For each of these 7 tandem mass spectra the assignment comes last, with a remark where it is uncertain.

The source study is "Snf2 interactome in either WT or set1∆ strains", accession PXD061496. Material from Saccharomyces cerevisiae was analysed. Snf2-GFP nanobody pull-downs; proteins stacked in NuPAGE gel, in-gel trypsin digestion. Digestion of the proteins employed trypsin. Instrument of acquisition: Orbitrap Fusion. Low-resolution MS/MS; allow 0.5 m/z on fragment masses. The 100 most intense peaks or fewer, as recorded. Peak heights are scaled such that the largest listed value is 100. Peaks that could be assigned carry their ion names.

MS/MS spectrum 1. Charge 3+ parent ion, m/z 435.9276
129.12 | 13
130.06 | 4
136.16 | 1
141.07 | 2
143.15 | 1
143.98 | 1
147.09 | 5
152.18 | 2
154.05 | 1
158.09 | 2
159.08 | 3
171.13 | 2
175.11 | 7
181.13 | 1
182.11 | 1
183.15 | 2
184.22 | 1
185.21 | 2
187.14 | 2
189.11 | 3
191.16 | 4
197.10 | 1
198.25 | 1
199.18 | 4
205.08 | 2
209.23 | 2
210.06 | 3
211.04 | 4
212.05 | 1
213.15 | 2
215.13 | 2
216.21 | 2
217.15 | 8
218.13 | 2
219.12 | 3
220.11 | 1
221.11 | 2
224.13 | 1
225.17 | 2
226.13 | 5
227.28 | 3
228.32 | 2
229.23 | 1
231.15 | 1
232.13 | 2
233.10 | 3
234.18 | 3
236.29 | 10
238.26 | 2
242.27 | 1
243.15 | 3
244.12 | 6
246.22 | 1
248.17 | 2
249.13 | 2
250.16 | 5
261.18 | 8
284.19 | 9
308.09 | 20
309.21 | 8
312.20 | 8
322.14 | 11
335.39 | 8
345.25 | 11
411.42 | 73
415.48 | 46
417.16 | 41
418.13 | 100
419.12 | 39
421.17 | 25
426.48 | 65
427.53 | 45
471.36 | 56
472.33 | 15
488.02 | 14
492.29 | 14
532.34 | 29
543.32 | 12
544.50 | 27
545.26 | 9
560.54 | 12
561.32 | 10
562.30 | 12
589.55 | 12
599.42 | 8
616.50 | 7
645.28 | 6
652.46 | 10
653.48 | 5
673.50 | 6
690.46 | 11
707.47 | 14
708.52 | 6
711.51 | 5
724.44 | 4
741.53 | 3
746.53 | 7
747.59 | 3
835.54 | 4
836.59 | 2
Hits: none found

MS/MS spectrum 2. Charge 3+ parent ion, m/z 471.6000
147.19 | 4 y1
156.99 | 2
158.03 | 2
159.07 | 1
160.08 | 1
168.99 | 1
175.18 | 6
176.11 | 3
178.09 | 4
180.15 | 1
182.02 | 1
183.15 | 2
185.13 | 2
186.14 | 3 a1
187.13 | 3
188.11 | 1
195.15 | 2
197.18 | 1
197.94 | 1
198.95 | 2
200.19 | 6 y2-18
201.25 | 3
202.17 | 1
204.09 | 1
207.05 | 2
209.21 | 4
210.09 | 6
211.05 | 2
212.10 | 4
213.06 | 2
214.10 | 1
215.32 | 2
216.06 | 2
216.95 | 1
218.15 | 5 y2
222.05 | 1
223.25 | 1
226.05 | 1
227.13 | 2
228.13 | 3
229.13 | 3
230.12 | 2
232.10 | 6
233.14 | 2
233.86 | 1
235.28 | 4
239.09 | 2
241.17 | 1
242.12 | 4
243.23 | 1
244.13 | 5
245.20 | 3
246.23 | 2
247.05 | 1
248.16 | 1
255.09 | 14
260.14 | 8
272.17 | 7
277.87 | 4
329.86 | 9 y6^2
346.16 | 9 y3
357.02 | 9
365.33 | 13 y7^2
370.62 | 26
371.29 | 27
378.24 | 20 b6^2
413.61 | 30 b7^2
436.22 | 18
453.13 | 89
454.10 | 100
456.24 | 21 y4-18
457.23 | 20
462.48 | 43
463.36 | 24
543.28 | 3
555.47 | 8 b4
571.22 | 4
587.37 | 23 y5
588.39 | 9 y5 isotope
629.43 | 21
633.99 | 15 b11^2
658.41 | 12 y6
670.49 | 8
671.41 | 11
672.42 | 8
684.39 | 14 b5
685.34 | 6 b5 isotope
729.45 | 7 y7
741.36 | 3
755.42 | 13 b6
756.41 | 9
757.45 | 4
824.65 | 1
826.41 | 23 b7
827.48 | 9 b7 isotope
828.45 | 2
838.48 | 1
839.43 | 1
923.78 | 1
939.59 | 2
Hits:
- [+57.0215]-RVELEAALQQAK (0.55)
- RVE[+57.0215]LEAALQQAK (0.25)
- another sequence or form (0.20)
The fragments leave the site open.

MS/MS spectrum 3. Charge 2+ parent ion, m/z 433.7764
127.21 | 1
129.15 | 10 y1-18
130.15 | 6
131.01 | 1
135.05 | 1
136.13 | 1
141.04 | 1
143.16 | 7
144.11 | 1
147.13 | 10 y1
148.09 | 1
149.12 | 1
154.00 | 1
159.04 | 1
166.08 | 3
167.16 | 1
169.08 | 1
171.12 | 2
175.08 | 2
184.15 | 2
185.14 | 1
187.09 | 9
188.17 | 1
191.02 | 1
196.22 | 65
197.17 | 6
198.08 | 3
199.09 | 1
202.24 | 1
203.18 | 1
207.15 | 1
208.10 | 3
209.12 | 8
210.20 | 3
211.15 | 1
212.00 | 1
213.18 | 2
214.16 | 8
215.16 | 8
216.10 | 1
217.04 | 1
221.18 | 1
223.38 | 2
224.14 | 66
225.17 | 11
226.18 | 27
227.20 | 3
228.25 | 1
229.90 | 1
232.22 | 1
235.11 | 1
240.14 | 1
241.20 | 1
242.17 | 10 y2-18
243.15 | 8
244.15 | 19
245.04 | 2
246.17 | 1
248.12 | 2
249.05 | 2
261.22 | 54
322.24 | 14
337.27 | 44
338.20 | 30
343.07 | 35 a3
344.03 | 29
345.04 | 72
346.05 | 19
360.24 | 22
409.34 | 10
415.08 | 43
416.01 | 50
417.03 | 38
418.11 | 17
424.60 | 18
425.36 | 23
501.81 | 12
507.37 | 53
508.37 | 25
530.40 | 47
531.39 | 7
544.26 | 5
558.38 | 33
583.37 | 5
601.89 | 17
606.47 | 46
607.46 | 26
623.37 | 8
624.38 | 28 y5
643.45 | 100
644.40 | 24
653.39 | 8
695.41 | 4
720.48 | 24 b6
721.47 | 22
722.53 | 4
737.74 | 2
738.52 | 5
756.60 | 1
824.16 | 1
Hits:
- [+42.0106]-SLKHVLK (0.30)
- another sequence or form (0.70)

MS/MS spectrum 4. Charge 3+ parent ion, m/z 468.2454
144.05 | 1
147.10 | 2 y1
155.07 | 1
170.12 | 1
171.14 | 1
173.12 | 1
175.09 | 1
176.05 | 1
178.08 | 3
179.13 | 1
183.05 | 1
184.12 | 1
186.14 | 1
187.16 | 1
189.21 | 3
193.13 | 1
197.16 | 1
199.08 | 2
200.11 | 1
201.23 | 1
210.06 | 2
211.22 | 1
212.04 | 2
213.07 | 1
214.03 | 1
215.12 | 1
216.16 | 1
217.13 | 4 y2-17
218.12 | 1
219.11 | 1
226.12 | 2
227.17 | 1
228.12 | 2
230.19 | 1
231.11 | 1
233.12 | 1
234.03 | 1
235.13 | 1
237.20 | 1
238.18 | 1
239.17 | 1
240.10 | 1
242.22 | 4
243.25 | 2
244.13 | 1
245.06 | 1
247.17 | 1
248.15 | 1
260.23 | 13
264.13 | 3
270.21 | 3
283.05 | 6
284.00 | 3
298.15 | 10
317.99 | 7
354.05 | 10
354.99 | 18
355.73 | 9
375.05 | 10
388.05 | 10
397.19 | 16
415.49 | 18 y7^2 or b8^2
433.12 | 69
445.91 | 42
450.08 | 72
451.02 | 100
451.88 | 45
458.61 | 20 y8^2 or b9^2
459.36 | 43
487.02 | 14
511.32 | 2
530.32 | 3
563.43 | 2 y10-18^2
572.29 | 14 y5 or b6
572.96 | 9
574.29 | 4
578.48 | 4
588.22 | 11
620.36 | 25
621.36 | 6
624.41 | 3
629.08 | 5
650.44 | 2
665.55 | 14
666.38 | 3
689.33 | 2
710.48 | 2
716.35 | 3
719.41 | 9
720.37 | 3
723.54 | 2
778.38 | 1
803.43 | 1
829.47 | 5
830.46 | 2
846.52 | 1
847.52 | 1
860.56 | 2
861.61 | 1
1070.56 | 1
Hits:
- SAVINSEKSHNSK at M+2 (0.55)
- another sequence or form (0.45)

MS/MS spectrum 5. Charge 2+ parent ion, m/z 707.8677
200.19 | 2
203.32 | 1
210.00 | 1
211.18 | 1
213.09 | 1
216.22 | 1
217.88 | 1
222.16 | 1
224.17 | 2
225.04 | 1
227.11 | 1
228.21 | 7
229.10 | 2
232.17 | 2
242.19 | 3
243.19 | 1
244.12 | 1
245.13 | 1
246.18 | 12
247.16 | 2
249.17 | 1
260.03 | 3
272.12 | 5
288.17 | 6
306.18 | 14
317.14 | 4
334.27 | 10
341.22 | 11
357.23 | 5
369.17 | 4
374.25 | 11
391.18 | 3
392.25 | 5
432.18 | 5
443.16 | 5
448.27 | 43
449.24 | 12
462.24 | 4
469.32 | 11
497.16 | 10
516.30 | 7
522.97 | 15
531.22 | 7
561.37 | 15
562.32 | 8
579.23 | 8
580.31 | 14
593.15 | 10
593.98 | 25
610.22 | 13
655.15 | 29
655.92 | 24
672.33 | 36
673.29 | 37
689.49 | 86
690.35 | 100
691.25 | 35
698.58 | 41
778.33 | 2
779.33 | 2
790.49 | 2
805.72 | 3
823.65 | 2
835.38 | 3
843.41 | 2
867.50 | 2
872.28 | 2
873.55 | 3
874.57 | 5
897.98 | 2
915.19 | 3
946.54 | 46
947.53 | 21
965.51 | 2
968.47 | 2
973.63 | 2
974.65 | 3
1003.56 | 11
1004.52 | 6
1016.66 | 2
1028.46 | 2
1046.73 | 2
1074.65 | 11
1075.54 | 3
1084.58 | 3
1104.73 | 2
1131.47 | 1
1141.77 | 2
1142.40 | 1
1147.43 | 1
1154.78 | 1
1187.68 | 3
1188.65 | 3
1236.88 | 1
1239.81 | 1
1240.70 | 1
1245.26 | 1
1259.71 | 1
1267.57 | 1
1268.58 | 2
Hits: no confident match

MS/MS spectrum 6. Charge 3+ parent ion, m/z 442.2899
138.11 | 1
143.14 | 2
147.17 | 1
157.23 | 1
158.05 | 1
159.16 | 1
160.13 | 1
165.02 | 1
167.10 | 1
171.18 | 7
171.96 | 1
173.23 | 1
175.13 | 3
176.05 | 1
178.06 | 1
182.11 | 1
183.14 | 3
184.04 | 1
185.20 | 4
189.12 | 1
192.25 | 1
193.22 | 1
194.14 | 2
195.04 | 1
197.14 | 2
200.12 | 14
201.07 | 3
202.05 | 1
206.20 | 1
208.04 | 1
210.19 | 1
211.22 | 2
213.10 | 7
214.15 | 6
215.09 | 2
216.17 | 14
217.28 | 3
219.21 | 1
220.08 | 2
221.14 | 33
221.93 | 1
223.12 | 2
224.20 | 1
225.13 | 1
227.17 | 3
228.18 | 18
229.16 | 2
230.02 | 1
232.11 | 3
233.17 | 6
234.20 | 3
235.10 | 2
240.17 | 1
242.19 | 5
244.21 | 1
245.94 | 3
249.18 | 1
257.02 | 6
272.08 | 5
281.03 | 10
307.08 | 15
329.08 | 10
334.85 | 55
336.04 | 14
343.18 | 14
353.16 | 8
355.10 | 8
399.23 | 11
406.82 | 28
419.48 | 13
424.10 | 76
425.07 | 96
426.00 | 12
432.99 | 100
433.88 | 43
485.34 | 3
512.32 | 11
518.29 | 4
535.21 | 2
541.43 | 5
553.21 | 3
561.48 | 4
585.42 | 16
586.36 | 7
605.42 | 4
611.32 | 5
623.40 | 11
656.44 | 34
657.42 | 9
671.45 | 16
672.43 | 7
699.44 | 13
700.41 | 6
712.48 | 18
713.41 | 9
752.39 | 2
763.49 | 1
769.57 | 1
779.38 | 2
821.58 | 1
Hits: not identified

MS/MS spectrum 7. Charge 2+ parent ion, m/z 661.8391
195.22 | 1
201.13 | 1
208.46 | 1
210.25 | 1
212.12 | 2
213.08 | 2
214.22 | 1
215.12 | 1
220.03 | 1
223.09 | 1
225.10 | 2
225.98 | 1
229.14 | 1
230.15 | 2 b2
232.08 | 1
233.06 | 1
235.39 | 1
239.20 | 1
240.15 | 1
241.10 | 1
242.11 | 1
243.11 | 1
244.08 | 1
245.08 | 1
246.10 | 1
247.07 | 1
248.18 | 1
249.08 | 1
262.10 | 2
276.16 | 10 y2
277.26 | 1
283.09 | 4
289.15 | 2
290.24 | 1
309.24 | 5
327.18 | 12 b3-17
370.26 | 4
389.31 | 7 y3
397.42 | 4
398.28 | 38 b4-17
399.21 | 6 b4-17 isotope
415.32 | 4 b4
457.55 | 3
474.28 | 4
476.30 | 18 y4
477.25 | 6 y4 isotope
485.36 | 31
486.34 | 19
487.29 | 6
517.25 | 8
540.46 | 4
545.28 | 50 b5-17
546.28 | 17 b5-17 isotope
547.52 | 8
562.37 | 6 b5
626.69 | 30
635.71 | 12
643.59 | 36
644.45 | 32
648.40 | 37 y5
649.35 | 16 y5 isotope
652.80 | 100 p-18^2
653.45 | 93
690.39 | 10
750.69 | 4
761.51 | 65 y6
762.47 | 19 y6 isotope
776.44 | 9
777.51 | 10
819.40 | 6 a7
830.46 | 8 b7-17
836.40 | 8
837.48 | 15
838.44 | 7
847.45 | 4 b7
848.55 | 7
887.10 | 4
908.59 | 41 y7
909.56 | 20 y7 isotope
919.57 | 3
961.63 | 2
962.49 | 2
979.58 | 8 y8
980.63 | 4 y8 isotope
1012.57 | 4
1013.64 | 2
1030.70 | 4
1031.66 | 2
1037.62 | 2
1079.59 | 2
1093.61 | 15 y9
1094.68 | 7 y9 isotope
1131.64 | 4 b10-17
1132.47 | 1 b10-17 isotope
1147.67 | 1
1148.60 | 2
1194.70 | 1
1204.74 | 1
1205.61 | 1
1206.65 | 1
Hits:
- QTNAFLD[+57.0215]SLTR (0.90)